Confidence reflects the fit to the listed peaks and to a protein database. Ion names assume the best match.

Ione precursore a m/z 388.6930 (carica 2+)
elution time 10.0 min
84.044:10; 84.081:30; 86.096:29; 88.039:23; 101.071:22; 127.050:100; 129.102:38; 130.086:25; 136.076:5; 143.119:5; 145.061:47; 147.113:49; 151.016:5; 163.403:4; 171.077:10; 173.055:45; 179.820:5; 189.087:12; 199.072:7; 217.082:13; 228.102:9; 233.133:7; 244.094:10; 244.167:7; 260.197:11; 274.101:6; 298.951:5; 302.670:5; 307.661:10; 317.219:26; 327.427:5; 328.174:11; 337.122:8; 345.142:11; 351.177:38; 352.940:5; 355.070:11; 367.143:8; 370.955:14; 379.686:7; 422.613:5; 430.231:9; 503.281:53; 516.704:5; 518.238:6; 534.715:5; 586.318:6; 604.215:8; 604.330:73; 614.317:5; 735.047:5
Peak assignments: y1 = 147.113, y2 = 260.197, y3 = 317.219, y5 = 503.281, y6 = 604.330, y6++ = 302.670, b2 = 173.055, b3 = 274.101, y1-H2O = 129.102, y1-NH3 = 130.086, y6-H2O = 586.318, y7-H2O++ = 351.177, a2 = 145.061, parent-H2O++ = 379.686, internal DT-CO = 189.087, internal DT-H2O = 199.072, internal DT = 217.082, internal DAG = 244.094, internal TDAG = 345.142, imm K-NH3 = 84.081, imm L/I = 86.096, imm D = 88.039
Best hit: GDTDAGLK
Reliability: 95%
Runners-up: none
Modifications: none
Calculated mass: 775.3712 Da
Matched intensity: 64%
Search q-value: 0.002
Protein match: Microtubule-associated protein tau (MAPT, P10636)
Observed mass: 775.371 Da
Order not fixed by the main ion series: G1-D2, D4-A5

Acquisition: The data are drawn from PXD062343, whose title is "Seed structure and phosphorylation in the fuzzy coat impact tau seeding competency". The sample originates from Homo sapiens. Recorded for this sample: treatment: SAPK4 (MAPK13) kinase. The proteins had been digested by trypsin. Mass spectrometer: Orbitrap Exploris 480. Fragmentation method: HCD.